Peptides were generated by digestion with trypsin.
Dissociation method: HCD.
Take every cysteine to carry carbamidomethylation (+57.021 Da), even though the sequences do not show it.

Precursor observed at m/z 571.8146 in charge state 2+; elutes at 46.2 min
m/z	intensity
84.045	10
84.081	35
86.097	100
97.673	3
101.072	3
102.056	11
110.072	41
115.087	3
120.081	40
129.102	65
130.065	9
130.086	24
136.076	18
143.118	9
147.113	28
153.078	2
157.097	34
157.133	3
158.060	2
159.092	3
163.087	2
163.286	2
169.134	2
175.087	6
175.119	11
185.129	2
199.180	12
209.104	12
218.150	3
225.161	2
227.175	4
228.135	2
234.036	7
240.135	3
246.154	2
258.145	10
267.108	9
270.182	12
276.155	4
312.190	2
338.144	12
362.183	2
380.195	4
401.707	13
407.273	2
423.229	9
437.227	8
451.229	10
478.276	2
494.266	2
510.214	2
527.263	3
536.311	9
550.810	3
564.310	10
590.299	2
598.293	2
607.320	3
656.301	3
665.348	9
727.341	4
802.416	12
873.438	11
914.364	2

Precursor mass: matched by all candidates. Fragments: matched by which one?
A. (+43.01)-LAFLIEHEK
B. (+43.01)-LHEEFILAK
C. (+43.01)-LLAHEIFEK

(+43.01)-LLAHEIFEK, listed as C. b and y ions matched in the spectrum: 4 for A, 3 for B and 13 for C.

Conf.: 0.99
Fragment matches: 84.045 -> imm(E-H2O), 84.081 -> imm(K-NH3), 86.097 -> imm(L/I), 102.056 -> imm(E), 110.072 -> imm(H), 120.081 -> imm(F), 129.102 -> a1, 130.086 -> y1-NH3, 147.113 -> y1, 157.097 -> b1, 157.133 -> internal-LA-CO, 185.129 -> internal-LA, 209.104 -> internal-AH, 258.145 -> y2-H2O, 267.108 -> internal-HE, 270.182 -> b2, 276.155 -> y2, 338.144 -> internal-AHE, 362.183 -> internal-HEI-H2O, 380.195 -> internal-HEI, 401.707 -> y6++, 423.229 -> y3, 437.227 -> y7++, 451.229 -> internal-LAHE, 478.276 -> b4, 527.263 -> internal-HEIF, 536.311 -> y4, 607.320 -> b5, 665.348 -> y5, 802.416 -> y6, 873.438 -> y7